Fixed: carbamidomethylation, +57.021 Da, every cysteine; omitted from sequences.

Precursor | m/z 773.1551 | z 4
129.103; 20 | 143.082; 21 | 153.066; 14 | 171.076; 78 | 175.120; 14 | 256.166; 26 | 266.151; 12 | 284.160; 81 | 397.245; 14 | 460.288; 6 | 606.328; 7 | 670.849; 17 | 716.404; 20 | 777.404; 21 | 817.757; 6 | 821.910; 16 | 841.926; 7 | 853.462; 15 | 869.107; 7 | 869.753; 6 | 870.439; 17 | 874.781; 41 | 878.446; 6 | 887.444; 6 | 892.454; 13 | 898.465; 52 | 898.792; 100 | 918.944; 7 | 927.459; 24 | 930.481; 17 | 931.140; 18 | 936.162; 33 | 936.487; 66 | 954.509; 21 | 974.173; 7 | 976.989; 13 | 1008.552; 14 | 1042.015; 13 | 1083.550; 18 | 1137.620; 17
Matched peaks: y1 +R 175.120, y4 +VVS 460.288, y6 +QQ 716.404, y7 +H 853.462, y8 +T 954.509, y9 +E 1083.550, y10^2 +K 606.328, y11^2 +E 670.849, y13^2 +NV 777.404, y14^2 +E 841.926, y15^2 +G 870.439, y16^2 +N 927.459, y17^2 +V 976.989, y23^3 874.781, y24^3 +A 898.465, y25^3 +L 936.162, b2 +[Acetyl]-AG 171.076, b3 +L 284.160, b4 +L 397.245, b11 1137.620, y16-NH3^2 918.944, b2-H2O 153.066, b3-H2O 266.151, a2 143.082, a3 256.166, y24^3 13C 898.792
Peptide call: [Acetyl]-AGLLAGDRLVEVNGENVEKETHQQVVSR (probable)
Monoisotopic mass: 3088.5901 Da
Explained intensity: 76%
Bond coverage: 17 of 27
Organism: Homo sapiens
Precursor neutral mass: 3088.591 Da
Residues the ladder does not order: A1-G2, G6-E11, N16-V17, V25-S27

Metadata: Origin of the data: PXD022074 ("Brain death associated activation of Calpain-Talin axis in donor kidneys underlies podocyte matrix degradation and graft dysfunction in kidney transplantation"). Source species: Homo sapiens. Biopsies homogenised in RIPA with inhibitors; pools of five per outcome separated by SDS-PAGE, lanes cut into horizontal slices, in-gel reduction, alkylation and trypsin digestion; nano-UHPLC-MS/MS on Q Exactive HF, label-free. Digestion: trypsin. Instrument = Q Exactive HF.